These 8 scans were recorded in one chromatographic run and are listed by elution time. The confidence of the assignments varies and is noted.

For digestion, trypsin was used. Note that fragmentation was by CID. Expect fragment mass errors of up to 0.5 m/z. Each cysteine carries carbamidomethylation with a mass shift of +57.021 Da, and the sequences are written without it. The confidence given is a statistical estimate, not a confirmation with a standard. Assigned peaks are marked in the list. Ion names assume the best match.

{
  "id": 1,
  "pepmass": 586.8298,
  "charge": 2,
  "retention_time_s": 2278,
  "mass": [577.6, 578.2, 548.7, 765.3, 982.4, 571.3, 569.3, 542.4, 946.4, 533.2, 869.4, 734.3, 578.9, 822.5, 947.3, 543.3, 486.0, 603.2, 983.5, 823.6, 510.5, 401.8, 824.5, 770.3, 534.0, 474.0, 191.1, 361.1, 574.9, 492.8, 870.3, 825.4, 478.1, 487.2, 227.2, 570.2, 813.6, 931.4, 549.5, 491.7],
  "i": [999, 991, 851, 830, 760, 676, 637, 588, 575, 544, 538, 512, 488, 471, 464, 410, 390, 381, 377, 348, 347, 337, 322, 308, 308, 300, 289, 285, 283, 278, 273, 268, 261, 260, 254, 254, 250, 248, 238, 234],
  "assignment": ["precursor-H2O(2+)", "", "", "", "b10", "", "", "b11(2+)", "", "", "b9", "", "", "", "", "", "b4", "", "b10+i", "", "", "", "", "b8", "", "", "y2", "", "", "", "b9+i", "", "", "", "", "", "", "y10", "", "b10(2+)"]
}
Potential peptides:
- IKEN[+0.9840]GGAVVLTA: low, 50%
- IKEN[+0.9840]GGAVVITA: low, 50%
I/L variants: identical fragment masses.

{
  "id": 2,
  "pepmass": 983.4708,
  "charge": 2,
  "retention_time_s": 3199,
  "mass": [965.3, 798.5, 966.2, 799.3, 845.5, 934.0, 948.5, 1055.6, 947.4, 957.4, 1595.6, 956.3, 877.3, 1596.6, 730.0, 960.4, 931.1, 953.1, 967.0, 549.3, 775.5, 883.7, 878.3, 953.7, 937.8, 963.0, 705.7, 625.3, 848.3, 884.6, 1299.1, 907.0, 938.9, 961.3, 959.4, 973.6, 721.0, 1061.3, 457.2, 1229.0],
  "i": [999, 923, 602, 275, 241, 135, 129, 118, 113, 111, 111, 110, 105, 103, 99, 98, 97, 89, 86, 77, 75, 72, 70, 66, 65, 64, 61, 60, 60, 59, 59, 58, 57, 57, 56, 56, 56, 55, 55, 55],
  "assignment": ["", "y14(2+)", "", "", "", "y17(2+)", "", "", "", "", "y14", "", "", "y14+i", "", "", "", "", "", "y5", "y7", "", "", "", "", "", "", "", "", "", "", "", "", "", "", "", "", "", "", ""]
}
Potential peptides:
- VN[+0.9840]GVPNCGNYDLLTTTAR: low, 50%
- VNGVPN[+0.9840]CGNYDLLTTTAR: very low, 10%
Too few site-determining ions to place the modification firmly.

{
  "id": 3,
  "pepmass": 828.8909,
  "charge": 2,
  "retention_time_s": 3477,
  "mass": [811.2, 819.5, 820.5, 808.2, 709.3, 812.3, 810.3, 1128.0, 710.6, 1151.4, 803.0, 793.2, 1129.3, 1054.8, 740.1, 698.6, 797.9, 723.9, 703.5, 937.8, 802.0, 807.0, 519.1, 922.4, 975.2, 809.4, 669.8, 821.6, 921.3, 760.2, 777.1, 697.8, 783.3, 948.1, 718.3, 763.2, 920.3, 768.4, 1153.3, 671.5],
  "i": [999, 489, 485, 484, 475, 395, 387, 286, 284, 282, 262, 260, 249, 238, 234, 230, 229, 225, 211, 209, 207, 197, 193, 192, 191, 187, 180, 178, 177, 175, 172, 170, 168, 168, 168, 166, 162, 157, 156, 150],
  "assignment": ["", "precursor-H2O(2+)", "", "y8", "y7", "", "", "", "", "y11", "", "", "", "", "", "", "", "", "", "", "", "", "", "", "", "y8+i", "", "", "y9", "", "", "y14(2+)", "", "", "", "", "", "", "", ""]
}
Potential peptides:
- FDATAN[+0.9840]DIVGGSFDVK: medium, 70%

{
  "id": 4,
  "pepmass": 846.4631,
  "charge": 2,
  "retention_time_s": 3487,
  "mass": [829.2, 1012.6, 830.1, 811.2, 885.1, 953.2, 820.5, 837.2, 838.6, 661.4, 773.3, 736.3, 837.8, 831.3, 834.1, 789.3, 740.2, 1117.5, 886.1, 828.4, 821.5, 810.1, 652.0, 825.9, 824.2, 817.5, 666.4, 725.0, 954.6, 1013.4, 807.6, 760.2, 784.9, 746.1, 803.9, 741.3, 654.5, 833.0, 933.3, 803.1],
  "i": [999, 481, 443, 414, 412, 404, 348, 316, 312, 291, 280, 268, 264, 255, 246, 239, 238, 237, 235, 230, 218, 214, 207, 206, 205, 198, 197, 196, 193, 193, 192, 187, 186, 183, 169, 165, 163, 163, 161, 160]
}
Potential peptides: no confident match

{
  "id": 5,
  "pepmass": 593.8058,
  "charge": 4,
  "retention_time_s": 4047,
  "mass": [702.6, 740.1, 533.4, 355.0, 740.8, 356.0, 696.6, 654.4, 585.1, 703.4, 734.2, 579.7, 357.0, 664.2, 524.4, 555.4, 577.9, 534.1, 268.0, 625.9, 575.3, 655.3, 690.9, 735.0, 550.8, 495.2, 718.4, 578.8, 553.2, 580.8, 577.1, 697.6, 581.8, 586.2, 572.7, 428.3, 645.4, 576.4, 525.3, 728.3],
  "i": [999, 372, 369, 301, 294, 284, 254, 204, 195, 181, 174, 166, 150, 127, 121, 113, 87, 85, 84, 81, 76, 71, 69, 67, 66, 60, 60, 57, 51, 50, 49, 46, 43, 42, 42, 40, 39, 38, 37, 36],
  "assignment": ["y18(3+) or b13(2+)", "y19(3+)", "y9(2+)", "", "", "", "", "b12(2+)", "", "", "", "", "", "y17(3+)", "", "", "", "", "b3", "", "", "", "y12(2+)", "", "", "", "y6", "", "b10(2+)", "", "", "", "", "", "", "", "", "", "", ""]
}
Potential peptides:
- GPLN[+0.9840]NWATHLSDPLHTTILDR: low, 45%
- GPLNN[+0.9840]WATHLSDPLHTTILDR: low, 45%
Too few site-determining ions to place the modification firmly.

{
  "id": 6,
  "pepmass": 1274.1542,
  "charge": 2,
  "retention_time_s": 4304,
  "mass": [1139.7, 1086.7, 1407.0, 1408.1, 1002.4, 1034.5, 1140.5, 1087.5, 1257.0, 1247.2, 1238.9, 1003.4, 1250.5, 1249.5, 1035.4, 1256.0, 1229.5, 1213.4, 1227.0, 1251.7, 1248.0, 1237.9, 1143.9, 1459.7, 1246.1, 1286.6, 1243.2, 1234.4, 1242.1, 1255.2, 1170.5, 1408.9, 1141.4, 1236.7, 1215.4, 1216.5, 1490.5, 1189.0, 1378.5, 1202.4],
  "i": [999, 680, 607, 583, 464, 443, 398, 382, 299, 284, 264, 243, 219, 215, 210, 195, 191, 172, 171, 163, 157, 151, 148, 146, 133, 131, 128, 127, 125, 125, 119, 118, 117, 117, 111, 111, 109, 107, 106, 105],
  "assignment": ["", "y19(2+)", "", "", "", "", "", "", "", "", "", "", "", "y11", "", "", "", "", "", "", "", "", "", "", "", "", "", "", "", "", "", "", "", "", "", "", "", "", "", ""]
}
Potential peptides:
- NFLPGYHQVIQGEWNVAAIAYR as its M+1 isotope: very low, 30%
- FYSDVEERLLRFEVFQDNLK: very low, 10%
Different peptides fit this precursor.

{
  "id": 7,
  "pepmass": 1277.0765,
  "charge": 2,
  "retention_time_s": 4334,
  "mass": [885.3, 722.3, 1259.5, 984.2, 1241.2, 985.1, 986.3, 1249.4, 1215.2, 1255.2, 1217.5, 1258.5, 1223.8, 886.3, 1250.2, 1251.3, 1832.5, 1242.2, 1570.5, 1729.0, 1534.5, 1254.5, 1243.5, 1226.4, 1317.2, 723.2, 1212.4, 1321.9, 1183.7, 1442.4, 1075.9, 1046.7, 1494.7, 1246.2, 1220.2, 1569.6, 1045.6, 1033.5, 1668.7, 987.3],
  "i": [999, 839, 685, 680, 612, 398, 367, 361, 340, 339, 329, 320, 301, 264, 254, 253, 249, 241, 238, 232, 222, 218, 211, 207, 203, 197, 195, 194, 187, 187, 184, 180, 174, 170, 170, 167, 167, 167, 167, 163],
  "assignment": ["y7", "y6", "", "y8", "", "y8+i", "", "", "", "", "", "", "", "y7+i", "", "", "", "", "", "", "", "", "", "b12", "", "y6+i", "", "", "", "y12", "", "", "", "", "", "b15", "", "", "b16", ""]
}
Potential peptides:
- FATFIASSN[+0.9840]GNDETIVYGMAQCR: medium, 65%
- FATFIASSNGN[+0.9840]DETIVYGMAQCR: very low, 20%
Too few site-determining ions to place the modification firmly.

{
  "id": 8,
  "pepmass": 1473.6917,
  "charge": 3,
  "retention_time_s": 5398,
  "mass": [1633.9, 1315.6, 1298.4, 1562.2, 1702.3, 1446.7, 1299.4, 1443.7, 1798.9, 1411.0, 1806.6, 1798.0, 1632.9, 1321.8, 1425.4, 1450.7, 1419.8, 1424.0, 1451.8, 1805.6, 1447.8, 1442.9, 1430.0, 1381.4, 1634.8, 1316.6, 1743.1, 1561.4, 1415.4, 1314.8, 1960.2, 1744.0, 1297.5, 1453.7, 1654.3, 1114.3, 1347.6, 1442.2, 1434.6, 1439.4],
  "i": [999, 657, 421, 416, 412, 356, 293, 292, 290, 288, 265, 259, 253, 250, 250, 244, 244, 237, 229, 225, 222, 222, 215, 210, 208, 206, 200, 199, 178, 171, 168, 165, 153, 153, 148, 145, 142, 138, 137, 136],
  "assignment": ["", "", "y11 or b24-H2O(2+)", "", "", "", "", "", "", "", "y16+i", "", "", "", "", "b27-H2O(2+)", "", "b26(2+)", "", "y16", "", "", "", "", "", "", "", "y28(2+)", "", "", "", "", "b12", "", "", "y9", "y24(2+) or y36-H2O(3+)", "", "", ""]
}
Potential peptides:
- SEGSTLRPLQEVPTETGEENEETVFSADSALFEYLDGGWK as its M+1 isotope: low, 60%